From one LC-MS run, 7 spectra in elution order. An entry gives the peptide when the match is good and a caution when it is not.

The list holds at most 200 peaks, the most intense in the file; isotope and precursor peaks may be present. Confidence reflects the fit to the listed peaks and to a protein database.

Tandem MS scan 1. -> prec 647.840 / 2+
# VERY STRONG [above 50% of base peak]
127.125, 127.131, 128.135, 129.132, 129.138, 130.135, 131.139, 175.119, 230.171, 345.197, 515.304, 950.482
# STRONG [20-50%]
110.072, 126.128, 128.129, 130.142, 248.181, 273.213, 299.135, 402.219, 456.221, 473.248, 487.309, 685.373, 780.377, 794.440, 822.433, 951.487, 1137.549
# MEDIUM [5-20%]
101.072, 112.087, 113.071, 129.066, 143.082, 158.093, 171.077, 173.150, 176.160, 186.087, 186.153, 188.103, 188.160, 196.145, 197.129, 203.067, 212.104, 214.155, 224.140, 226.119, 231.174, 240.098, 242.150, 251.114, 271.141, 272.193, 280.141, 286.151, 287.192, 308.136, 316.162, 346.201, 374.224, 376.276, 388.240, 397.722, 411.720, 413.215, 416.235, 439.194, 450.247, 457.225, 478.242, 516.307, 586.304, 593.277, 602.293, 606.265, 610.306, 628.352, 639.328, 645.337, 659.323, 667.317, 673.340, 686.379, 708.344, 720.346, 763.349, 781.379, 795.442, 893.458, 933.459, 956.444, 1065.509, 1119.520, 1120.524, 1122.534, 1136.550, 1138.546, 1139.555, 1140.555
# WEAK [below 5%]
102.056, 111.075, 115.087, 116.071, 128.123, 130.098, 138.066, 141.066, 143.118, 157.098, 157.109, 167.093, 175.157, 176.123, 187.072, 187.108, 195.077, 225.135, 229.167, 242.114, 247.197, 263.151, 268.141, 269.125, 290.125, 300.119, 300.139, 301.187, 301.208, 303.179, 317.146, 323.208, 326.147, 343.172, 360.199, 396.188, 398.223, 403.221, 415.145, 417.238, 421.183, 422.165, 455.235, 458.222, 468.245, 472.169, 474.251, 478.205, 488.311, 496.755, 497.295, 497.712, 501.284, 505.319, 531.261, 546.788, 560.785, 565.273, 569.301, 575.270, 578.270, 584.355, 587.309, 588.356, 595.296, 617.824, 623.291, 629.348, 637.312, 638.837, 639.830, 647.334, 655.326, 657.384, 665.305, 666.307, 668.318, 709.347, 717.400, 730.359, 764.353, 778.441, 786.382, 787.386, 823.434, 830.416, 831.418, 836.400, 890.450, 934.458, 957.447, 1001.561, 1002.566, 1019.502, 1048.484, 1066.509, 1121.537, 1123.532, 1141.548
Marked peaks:
y1 +R	175.119
y2 +Q	303.179
y3 +G	360.199
y4 +P(ox)	473.248
y5 +H	610.306
y7 +P(ox)G	780.377
y8 +L	893.458
y9 +G	950.482
b1 +(tmt)-D	345.197
b2 +G	402.219
b3 +L	515.304
b4 +P(ox)	628.352
b5 +G	685.373
b6 +H	822.433
b6++	411.720
b7++ +P(ox)	468.245
b8++ +G	496.755
b9++ +Q	560.785
y1-H2O	157.109
y1-NH3	158.093
y2-NH3	286.151
y3-NH3	343.172
y4-H2O	455.235
y4-NH3	456.221
y5-NH3	593.277
y7-NH3	763.349
y9-NH3	933.459
b3-H2O	497.295
a2	374.224
a3	487.309
a6	794.440
precursor-H2O++	638.837
precursor-NH3++	639.328
internal P(ox)G-CO	143.082
internal P(ox)G	171.077
internal GQ	186.087
internal HP(ox)	251.114
internal P(ox)GQ	299.135
internal P(ox)GH	308.136
internal P(ox)GHP(ox)	421.183
internal P(ox)GHP(ox)G	478.205
internal P(ox)GHP(ox)GQ	606.265
imm(Q)	101.072
imm(H)	110.072
imm(R-NH3)	112.087
tag ion	230.171
reporter	126.128
reporter	127.125
reporter	127.131
reporter	128.123
reporter	128.129
reporter	128.135
reporter	129.132
reporter	129.138
reporter	130.135
reporter	130.142
reporter	131.139
imm(H) isotope	111.075
y1 isotope	176.123
tag ion isotope	231.174
internal P(ox)GQ isotope	300.139
b1 isotope	346.201
b2 isotope	403.221
y4-NH3 isotope	457.225
y4 isotope	474.251
a3 isotope	488.311
b3 isotope	516.307
precursor-NH3++ isotope	639.830
b5 isotope	686.379
y7-NH3 isotope	764.353
y7 isotope	781.379
a6 isotope	795.442
b6 isotope	823.434
y9-NH3 isotope	934.458
y9 isotope	951.487
Suggested sequence: (tmt)-DGLP(ox)GHP(ox)GQR
Confidence: fair, 75%
Also possible: other (speculative, 25%)

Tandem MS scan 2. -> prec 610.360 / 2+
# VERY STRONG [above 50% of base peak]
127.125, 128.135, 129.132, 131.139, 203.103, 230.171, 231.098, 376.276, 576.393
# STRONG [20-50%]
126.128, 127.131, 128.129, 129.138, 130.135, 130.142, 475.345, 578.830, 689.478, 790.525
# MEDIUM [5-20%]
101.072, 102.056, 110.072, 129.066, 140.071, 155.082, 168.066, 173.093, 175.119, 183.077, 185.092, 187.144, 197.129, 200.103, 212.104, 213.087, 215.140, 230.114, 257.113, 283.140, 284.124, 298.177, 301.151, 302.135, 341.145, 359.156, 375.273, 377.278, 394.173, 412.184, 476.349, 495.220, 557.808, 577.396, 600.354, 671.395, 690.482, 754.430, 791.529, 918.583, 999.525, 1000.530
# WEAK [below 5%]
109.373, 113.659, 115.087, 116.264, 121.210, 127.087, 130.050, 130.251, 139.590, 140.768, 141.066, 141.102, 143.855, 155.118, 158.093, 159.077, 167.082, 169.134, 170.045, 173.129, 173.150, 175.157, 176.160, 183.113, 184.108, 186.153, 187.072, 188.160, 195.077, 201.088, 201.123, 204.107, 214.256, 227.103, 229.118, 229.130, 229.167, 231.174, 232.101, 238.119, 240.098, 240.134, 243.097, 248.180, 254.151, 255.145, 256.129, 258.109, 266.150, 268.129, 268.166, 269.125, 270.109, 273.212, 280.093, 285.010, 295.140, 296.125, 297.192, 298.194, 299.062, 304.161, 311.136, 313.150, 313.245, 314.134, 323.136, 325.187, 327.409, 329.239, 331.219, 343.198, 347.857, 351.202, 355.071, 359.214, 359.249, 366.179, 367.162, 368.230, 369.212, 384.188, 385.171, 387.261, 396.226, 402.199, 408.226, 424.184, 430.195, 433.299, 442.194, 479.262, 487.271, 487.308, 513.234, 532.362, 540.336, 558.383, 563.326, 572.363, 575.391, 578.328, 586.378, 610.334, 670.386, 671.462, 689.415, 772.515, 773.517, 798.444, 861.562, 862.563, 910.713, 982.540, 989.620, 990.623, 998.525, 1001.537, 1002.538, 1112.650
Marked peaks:
y1 +K(tmt)	376.276
y2 +V	475.345
y3 +T	576.393
y4 +L	689.478
y5 +T	790.525
y6 +A	861.562
y7 +G	918.583
y8 +A	989.620
b2 +TE	231.098
b3 +A	302.135
b4 +G	359.156
b5 +A	430.195
y1-NH3	359.249
y3-H2O	558.383
y4-H2O	671.462
y5-H2O	772.515
b2-H2O	213.087
b3-H2O	284.124
b4-H2O	341.145
b5-H2O	412.184
b6-H2O	513.234
a2	203.103
a5	402.199
internal AG-CO	101.072
internal AG	129.066
internal AT-H2O	155.082
internal AT	173.093
internal TV-CO	173.129
internal EA-H2O	183.077
internal TV-H2O	183.113
internal TL-CO	187.144
internal TL-H2O	197.129
internal AGA	200.103
internal EA	201.088
internal TV	201.123
internal GAT-H2O	212.104
internal TL	215.140
internal GAT	230.114
internal EAG-H2O	240.098
internal EAG	258.109
internal AGAT	301.151
internal GATL	343.198
imm(E)	102.056
tag ion	230.171
reporter	126.128
reporter	127.125
reporter	127.131
reporter	128.129
reporter	128.135
reporter	129.132
reporter	129.138
reporter	130.135
reporter	130.142
reporter	131.139
a2 isotope	204.107
tag ion isotope	231.174
b2 isotope	232.101
y1 isotope	377.278
y2 isotope	476.349
y3 isotope	577.396
y4 isotope	690.482
y5-H2O isotope	773.517
y5 isotope	791.529
y6 isotope	862.563
y8 isotope	990.623
Suggested sequence: TEAGATLTVK(tmt)
Confidence: firm, 99%
Intensity explained: 77%
Cleavages seen: 8 of 9

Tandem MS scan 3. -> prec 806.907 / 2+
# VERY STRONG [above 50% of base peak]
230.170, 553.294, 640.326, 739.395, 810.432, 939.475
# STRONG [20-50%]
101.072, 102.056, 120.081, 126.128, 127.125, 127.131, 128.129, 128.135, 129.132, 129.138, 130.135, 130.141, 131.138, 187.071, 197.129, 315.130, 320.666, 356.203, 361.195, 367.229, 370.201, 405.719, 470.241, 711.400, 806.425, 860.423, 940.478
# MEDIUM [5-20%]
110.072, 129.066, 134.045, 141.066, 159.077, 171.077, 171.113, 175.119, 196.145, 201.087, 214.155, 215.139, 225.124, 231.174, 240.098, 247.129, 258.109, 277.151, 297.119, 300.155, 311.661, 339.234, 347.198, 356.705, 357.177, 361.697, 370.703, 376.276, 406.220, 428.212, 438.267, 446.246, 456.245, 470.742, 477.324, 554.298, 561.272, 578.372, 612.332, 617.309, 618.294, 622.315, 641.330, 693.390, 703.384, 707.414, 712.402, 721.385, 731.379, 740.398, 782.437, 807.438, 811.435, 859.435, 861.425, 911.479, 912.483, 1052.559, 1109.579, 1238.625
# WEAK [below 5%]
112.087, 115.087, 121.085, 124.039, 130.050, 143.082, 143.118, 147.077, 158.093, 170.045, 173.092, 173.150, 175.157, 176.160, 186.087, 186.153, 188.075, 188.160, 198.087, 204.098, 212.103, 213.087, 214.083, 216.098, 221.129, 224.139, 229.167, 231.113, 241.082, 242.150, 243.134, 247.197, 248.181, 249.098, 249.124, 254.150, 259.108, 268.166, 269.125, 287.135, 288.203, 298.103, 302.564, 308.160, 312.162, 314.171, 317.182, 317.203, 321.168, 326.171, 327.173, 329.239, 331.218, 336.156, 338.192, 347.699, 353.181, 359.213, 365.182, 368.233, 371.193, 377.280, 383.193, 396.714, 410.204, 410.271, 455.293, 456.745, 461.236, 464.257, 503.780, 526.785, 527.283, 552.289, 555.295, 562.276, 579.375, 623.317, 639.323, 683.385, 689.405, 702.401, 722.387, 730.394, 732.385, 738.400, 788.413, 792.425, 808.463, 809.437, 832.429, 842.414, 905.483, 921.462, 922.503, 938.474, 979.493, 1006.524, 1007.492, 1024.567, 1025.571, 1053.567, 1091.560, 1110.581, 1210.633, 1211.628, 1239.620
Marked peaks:
y1 +D	134.045
y2 +I	247.129
b1 +(tmt)-H	367.229
b2 +A	438.267
b3 +D	553.294
b4 +S	640.326
b5 +V	739.395
b6 +A	810.432
b6++	405.719
b7 +E	939.475
b7++	470.241
b8 +L	1052.559
b8++	526.785
b9 +G	1109.579
b10 +E	1238.625
y3-H2O	357.177
b4-H2O	622.315
b5-H2O	721.385
b6-H2O	792.425
b6-H2O++	396.714
b7-H2O	921.462
b7-H2O++	461.236
b9-H2O	1091.560
b12-H2O++	731.379
a1	339.234
a2	410.271
a4	612.332
a5	711.400
a6	782.437
a7	911.479
a8	1024.567
a10	1210.633
internal VA-CO	143.118
internal AD-CO	159.077
internal VA	171.113
internal AE-CO	173.092
internal AD	187.071
internal AE	201.087
internal QI-CO	214.155
internal EL-CO	215.139
internal EL-H2O	225.124
internal EQ-H2O	240.098
internal QI	242.150
internal EL	243.134
internal EQ	258.109
internal GEQ-H2O	297.119
internal VAE	300.155
internal AEL	314.171
internal GEQ	315.130
internal EQI-H2O	353.181
internal EQI	371.193
internal LGEQ	428.212
imm(Q)	101.072
imm(E)	102.056
imm(H)	110.072
tag ion	230.170
reporter	126.128
reporter	127.125
reporter	127.131
reporter	128.129
reporter	128.135
reporter	129.132
reporter	129.138
reporter	130.135
reporter	130.141
reporter	131.138
internal AD isotope	188.075
tag ion isotope	231.174
b1 isotope	368.233
b6++ isotope	406.220
b7++ isotope	470.742
b8++ isotope	527.283
b3 isotope	554.298
b4-H2O isotope	623.317
b4 isotope	641.330
a5 isotope	712.402
b5-H2O isotope	722.387
b5 isotope	740.398
b6 isotope	811.435
a7 isotope	912.483
b7 isotope	940.478
a8 isotope	1025.571
b8 isotope	1053.567
b9 isotope	1110.581
a10 isotope	1211.628
b10 isotope	1239.620
Suggested sequence: (tmt)-HADSVAELGEQID
Confidence: firm, 99%
Intensity explained: 69%
Cleavages seen: 12 of 12
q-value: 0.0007

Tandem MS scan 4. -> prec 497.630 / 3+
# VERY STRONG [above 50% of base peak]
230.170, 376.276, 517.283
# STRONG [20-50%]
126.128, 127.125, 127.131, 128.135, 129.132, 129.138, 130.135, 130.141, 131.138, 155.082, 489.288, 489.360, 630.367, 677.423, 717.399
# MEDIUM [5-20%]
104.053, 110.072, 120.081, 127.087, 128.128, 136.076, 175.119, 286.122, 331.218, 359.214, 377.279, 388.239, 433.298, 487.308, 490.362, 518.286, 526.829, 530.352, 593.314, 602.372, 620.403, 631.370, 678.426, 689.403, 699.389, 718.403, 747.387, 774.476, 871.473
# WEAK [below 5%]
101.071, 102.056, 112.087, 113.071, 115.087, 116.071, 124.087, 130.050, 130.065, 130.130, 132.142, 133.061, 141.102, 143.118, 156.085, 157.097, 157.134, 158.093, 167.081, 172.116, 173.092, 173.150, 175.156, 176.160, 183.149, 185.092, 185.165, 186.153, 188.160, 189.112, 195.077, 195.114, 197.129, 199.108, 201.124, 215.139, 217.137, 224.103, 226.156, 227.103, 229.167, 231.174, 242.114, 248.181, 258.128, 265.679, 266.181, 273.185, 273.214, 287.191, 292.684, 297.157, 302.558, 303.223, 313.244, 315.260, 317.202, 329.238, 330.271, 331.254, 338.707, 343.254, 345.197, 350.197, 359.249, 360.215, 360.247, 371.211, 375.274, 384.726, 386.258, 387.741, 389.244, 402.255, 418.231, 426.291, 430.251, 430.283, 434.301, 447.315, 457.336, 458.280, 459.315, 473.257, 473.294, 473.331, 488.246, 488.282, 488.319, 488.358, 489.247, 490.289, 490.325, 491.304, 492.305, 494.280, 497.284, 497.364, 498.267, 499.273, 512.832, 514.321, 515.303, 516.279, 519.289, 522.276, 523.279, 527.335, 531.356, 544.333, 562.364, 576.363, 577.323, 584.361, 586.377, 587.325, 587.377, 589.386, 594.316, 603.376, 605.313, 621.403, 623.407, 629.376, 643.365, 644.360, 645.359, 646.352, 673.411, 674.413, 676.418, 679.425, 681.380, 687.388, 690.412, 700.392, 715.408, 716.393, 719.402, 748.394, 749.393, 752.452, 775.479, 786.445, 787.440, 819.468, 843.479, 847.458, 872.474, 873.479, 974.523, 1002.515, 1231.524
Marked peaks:
y1 +K(tmt)	376.276
y2 +I	489.360
y3 +M	620.403
y4 +G	677.423
y5 +P	774.476
y5++	387.741
b1 +(tmt)-T	331.218
b2 +G	388.239
b3 +E	517.283
b4 +I	630.367
b5 +S	717.399
b7 +PG	871.473
b8 +M	1002.515
y1-NH3	359.249
b5-H2O	699.389
a1	303.223
a2	360.247
a3	489.288
a4	602.372
a5	689.403
a7	843.479
a8	974.523
internal PG-CO	127.087
internal PG	155.082
internal SP-CO	157.097
internal SP-H2O	167.081
internal SP	185.092
internal IS	201.124
internal SPG-H2O	224.103
internal SPG	242.114
internal PGM	286.122
imm(E)	102.056
imm(M)	104.053
tag ion	230.170
reporter	126.128
reporter	127.125
reporter	127.131
reporter	128.128
reporter	128.135
reporter	129.132
reporter	129.138
reporter	130.130
reporter	130.135
reporter	130.141
reporter	131.138
reporter isotope	132.142
internal PG isotope	156.085
tag ion isotope	231.174
y1 isotope	377.279
b2 isotope	389.244
a3 isotope	490.289
y2 isotope	490.362
b3 isotope	518.286
b3 2nd isotope	519.289
a4 isotope	603.376
y3 isotope	621.403
b4 isotope	631.370
y4 isotope	678.426
y4 2nd isotope	679.425
a5 isotope	690.412
b5-H2O isotope	700.392
b5 isotope	718.403
b5 2nd isotope	719.402
y5 isotope	775.479
b7 isotope	872.474
b7 2nd isotope	873.479
Suggested sequence: (tmt)-TGEISPGMIK(tmt)
Confidence: firm, 99%
Intensity explained: 80%
Cleavages seen: 9 of 9
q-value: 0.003

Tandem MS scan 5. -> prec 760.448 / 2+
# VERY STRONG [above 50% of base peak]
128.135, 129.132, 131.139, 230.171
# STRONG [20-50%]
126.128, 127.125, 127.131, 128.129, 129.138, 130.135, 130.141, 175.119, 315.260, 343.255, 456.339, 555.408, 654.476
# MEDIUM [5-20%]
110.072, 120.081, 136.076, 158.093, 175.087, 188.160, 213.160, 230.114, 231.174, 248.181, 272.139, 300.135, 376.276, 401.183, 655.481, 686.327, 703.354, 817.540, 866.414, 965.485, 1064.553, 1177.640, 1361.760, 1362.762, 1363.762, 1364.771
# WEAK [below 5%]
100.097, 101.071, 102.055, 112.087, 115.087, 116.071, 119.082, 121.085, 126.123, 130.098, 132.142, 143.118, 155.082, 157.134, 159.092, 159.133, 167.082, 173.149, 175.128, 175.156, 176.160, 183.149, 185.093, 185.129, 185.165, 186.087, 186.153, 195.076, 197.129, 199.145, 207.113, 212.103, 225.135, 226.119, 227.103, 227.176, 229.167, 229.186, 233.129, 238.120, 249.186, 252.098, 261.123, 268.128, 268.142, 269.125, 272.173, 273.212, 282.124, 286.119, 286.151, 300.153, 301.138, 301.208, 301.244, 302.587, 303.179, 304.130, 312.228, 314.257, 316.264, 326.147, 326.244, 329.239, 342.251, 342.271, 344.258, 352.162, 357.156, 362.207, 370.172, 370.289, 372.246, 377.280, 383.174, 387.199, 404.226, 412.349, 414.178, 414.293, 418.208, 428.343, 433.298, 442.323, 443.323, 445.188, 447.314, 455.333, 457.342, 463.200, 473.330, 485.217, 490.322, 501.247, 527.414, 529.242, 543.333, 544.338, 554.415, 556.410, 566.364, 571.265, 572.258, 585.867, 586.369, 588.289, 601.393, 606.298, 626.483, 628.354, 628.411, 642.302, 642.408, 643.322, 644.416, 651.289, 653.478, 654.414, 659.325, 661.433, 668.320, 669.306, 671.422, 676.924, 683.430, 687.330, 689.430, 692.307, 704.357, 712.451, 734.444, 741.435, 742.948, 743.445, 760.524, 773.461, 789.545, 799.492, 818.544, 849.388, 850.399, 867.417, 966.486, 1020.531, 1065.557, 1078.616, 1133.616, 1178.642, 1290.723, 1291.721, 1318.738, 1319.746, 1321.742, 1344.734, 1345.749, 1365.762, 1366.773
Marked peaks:
y1 +R	175.119
y2 +Q	303.179
y3 +T	404.226
y4 +W(ox)	606.298
y5 +P	703.354
y6 +Y	866.414
y7 +V	965.485
y8 +V	1064.553
y9 +L	1177.640
b1 +(tmt)-L	343.255
b2 +L	456.339
b3 +V	555.408
b4 +V	654.476
b5 +Y	817.540
y1-NH3	158.093
y2-NH3	286.151
y3-NH3	387.199
y4-H2O	588.289
y5-NH3	686.327
y6-NH3	849.388
a1	315.260
a2	428.343
a3	527.414
a4	626.483
a5	789.545
internal LV-CO	185.165
internal VV	199.145
internal TQ-H2O	212.103
internal LV	213.160
internal TQ	230.114
internal YP-CO	233.129
internal YP	261.123
internal PW(ox)-CO	272.139
internal W(ox)T-H2O	286.119
internal PW(ox)	300.135
internal W(ox)T	304.130
internal LVV	312.228
internal VVY	362.207
internal PW(ox)T-H2O	383.174
internal PW(ox)T	401.183
internal YPW(ox)	463.200
internal PW(ox)TQ	529.242
imm(Q)	101.071
imm(R-NH3)	112.087
imm(Y)	136.076
imm(W)	159.092
tag ion	230.171
reporter	126.123
reporter	126.128
reporter	127.125
reporter	127.131
reporter	128.129
reporter	128.135
reporter	129.132
reporter	129.138
reporter	130.135
reporter	130.141
reporter	131.139
reporter isotope	132.142
tag ion isotope	231.174
internal PW(ox) isotope	301.138
a1 isotope	316.264
b1 isotope	344.258
b2 isotope	457.342
b3 isotope	556.410
b4 isotope	655.481
y5-NH3 isotope	687.330
y5 isotope	704.357
b5 isotope	818.544
y6-NH3 isotope	850.399
y6 isotope	867.417
y7 isotope	966.486
y8 isotope	1065.557
y9 isotope	1178.642
Suggested sequence: (tmt)-LLVVYPW(ox)TQR
Confidence: tentative, 50%
Also possible: (tmt)-LLVVYP(ox)WTQR (speculative, 20%); other (speculative, 30%)

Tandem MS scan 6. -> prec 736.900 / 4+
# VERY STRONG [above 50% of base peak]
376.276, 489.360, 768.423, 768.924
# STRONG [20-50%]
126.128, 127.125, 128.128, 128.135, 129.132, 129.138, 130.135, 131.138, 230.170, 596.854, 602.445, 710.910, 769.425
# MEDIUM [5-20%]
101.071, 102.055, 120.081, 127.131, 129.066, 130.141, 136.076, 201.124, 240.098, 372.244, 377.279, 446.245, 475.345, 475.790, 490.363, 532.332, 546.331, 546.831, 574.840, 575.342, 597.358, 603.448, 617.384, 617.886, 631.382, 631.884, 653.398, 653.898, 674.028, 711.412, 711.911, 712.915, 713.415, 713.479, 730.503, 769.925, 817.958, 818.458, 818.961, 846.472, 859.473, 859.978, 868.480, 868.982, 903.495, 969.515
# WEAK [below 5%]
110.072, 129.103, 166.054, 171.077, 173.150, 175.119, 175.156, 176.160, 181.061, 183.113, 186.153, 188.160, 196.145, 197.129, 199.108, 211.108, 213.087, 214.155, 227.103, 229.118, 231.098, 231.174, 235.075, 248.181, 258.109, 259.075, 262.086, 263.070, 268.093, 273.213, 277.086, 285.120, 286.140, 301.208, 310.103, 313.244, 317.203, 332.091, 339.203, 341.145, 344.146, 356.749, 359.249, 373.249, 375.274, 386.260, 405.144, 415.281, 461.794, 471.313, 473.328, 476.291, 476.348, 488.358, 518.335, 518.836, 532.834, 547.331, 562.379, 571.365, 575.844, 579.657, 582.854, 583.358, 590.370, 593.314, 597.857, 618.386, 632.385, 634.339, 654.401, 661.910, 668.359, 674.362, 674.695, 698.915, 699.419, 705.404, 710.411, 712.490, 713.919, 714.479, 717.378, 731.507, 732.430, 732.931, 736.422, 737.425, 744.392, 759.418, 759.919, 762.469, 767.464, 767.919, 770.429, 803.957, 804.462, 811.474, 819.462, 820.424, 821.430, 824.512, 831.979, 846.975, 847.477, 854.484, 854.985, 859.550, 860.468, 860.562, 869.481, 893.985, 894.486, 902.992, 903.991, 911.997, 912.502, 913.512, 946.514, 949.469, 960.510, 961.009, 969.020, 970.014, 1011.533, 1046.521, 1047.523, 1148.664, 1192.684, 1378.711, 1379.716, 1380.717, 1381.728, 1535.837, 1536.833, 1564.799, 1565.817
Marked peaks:
y1 +K(tmt)	376.276
y2 +V	475.345
y3 +D	590.370
y4 +D	705.404
y5 +D	820.424
y6 +E	949.469
y7 +P	1046.521
b3++ +(tmt)-K(tmt)LE	415.281
b5++ +FD	546.331
b6 +G	1148.664
b6++	574.840
b7++ +L	631.382
b8++ +Y	712.915
y1-NH3	359.249
b10-NH3++	811.474
imm(Q)	101.071
imm(E)	102.055
imm(F)	120.081
imm(Y)	136.076
tag ion	230.170
reporter	126.128
reporter	127.125
reporter	127.131
reporter	128.128
reporter	128.135
reporter	129.132
reporter	129.138
reporter	130.135
reporter	130.141
reporter	131.138
tag ion isotope	231.174
y1 isotope	377.279
y2 isotope	476.348
b5++ isotope	546.831
b5++ 2nd isotope	547.331
b6++ isotope	575.342
b6++ 2nd isotope	575.844
b7++ isotope	631.884
b7++ 2nd isotope	632.385
b8++ isotope	713.415
b8++ 2nd isotope	713.919
y5 isotope	821.430
y7 isotope	1047.523
Suggested sequence: (tmt)-K(tmt)LEFDGLYITEQPEDDDVK(tmt) at M+3
Confidence: good, 95%
Intensity explained: 38%
Cleavages seen: 12 of 18

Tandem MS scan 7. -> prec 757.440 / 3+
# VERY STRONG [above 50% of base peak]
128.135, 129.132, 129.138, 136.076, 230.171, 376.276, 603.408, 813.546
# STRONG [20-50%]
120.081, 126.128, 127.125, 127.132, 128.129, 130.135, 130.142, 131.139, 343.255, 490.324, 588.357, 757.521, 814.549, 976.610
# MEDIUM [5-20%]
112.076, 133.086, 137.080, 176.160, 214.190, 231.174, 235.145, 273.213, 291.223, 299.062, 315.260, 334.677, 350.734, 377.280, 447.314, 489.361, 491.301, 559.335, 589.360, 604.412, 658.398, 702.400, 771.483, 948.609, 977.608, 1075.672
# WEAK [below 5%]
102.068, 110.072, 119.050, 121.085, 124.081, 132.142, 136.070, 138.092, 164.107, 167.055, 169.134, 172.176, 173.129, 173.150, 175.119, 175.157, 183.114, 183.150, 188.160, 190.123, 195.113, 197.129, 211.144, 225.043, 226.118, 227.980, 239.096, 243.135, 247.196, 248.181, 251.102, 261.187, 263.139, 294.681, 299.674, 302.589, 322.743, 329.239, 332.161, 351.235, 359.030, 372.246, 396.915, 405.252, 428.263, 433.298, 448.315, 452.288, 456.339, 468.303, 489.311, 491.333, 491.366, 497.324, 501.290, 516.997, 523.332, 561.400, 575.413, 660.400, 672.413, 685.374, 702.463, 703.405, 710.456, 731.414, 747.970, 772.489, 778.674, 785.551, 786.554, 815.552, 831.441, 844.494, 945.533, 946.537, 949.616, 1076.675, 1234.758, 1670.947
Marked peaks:
y1 +K(tmt)	376.276
y2 +D	491.301
y3 +P	588.357
y3++	294.681
y4 +N	702.400
y5 +E	831.441
b1 +(tmt)-L	343.255
b2 +F	490.324
b3 +L	603.408
b5 +PL	813.546
b6 +Y	976.610
b7 +V	1075.672
y4-NH3	685.374
a1	315.260
a3	575.413
a5	785.551
a6	948.609
internal LP-CO	183.150
internal LP	211.144
internal YV-CO	235.145
internal LE	243.135
internal YS	251.102
internal YV	263.139
imm(F)	120.081
imm(Y)	136.076
tag ion	230.171
reporter	126.128
reporter	127.125
reporter	127.132
reporter	128.129
reporter	128.135
reporter	129.132
reporter	129.138
reporter	130.135
reporter	130.142
reporter	131.139
imm(F) isotope	121.085
reporter isotope	132.142
imm(Y) isotope	137.080
tag ion isotope	231.174
y1 isotope	377.280
y3 isotope	589.360
b3 isotope	604.412
y4 isotope	703.405
a5 isotope	786.554
b5 isotope	814.549
b5 2nd isotope	815.552
a6 isotope	949.616
b6 isotope	977.608
b7 isotope	1076.675
Suggested sequence: (tmt)-LFLPLYVYSLENPDK(tmt) at M+1
Confidence: firm, 99%
Intensity explained: 76%
Cleavages seen: 11 of 14
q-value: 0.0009

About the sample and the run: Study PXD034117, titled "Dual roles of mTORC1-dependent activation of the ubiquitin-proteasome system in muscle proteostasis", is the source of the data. The sample under study is from Mus musculus. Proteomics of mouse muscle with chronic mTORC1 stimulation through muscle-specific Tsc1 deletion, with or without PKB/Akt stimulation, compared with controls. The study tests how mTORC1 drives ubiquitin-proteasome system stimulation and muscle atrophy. Sample conditions: material: skeletal muscle. Cleavage enzyme: trypsin. The experiment used Q Exactive HF as its mass spectrometer.